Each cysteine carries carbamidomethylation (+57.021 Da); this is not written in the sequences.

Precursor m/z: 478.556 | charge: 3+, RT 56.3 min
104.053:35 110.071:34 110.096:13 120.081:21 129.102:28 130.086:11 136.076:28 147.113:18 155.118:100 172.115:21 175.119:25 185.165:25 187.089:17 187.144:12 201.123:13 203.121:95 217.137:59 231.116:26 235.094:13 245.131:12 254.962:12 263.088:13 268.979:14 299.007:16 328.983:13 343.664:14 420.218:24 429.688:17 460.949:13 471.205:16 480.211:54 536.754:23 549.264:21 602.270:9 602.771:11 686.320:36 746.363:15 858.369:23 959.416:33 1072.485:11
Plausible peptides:
  VMMLTGDHESSAR [very high, 99%]
Molecular formula: C57H96N18O21S2; Theoretical neutral mass: 1432.6439 Da; Matched intensity: 60%; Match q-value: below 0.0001; Observed mass: 1432.646 Da; Residues the ladder does not order: V1-M2, G6-D7, S10-A12
Fragment assignments: 104.053 is M immonium, 110.071 is H immonium, 175.119 is y1, 203.121 is a2, 217.137 is internal ML-CO, 231.116 is b2, 235.094 is internal MM-CO, 245.131 is internal ML, 263.088 is internal MM, 343.664 is y6++, 420.218 is y4, 429.688 is y8++, 471.205 is y9-H2O++, 480.211 is y9++, 536.754 is y10++, 549.264 is y5, 602.270 is y11++, 602.771 is y11++ iso1, 686.320 is y6, 858.369 is y8, 959.416 is y9

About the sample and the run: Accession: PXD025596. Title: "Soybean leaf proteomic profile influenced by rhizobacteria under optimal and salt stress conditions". Species of origin: Glycine max. Sample conditions: material: leaf; setting: growth chamber, vermiculite; time: 28 days after planting. Enzymatic digestion was performed using trypsin. Source instrument: Q Exactive HF.